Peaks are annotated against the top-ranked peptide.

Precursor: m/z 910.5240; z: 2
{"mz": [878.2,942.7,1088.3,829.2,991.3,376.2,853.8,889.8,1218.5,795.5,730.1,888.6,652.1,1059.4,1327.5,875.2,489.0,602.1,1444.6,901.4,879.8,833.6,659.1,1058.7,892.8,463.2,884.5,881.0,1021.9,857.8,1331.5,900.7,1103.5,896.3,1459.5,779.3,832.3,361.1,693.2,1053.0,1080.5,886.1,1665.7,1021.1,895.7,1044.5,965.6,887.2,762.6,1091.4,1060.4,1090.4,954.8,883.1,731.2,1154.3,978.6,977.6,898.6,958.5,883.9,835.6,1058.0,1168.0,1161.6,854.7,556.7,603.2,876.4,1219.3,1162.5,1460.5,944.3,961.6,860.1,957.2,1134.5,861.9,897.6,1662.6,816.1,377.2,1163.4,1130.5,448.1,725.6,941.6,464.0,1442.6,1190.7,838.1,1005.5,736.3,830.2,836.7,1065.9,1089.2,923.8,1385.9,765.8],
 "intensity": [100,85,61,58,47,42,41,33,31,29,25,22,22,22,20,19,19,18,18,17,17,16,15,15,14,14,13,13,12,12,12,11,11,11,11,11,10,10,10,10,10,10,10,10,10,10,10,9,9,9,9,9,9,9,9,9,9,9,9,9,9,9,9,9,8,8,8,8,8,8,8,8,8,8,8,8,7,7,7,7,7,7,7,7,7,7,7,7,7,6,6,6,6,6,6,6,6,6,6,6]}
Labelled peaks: y1 +K(+229.16) 376.2, y3 +FE 652.1, y5 +PE 878.2, y6 +L 991.3, y7 +V 1090.4, y8 +A 1161.6, y9 +G 1218.5, y10 +L 1331.5, y11 +Q 1459.5, b1 +(+229.16)-M 361.1, b2 +Q 489.0, b3 +L 602.1, b4 +G 659.1, b5 +A 730.1, b6 +V 829.2, b11 1444.6, y11-NH3 1442.6, precursor-H2O++ 901.4, y1 isotope 377.2, b3 isotope 603.2, b5 isotope 731.2, b6 isotope 830.2, y9 isotope 1219.3, y11 isotope 1460.5
Candidate: (+229.16)-MQLGAVLPEFEK(+229.16)
Confidence in the match: secure
Modified residues: a TMT 6/10/11-plex tag on the N-terminus and a TMT 6/10/11-plex tag on K12; Formula: C78[13C]8H140N16[15N]2O22S; Share of listed intensity explained: 36%; Cleavages seen: 9 of 11; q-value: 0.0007; Protein: Solute carrier family 25 member 16 (Slc25a16, Q8C0K5); Residues: 268-279; Taxon: Mus musculus; Neutral mass: 1819.033 Da

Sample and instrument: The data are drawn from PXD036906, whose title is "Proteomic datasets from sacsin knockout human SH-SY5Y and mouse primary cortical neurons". Sample: Mus musculus. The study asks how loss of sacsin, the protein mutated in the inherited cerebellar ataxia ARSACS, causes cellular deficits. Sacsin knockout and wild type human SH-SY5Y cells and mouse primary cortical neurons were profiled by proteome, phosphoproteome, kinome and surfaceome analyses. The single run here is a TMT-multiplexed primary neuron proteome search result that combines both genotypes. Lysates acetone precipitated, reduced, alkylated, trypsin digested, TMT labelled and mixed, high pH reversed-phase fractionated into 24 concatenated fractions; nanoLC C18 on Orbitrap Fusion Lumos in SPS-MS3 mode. Protease used: trypsin. Fragmentation: CID. Fragment masses are of low resolution, good to about 0.5 m/z.